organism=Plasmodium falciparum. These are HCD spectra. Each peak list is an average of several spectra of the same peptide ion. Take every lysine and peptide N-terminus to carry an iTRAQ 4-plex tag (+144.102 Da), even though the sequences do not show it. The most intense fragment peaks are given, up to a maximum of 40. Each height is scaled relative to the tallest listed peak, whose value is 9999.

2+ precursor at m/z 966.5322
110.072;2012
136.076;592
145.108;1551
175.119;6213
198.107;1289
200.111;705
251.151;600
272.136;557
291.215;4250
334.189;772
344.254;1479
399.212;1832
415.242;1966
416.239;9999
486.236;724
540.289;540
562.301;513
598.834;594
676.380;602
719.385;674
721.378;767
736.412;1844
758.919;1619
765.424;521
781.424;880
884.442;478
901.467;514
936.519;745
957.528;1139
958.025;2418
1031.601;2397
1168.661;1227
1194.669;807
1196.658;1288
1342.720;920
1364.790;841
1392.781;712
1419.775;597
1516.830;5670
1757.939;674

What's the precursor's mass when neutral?
1931.050 Da = 2 × (m/z − 1.00728).

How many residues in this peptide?
Length: 15 residues.

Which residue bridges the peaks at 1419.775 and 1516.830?
Gap 97.055: proline (P), residue mass 97.053.

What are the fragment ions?
416.239 b2 | 175.119 y1 | 1516.830 y13 | 958.025 precursor-17^2 | 1031.601 y9 | 110.072 immonium H | 736.412 y6 | 399.212 b2-17 | 758.919 y13^2 | 145.108 whole tag | 1196.658 b9 | 1168.661 a9 | 957.528 precursor-18^2 | 1364.790 a11 | 1194.669 y10 | 334.189 internal PVH | 721.378 b5-17 | 486.236 internal PPQY | 1392.781 b11 | 719.385 y6-17 | 1757.939 b14 | 251.151 internal HL | 1419.775 y12 | 598.834 b9^2 | 136.076 immonium Y | 272.136 y2-18 | 540.289 y4 | 765.424 b12^2 | 901.467 b6 | 562.301 internal PVHLD | 884.442 b6-17

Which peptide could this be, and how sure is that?
RDPPQYPVVPVHLDR (prob. 99%)

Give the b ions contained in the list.
b2, b6, b9, b11, b12 and b14.

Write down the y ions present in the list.
y1, y4, y6, y9, y10, y12 and y13.

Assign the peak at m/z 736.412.
You are looking at y6 at m/z 736.412, which corresponds to the last 6 residues (PVHLDR), charge 1+.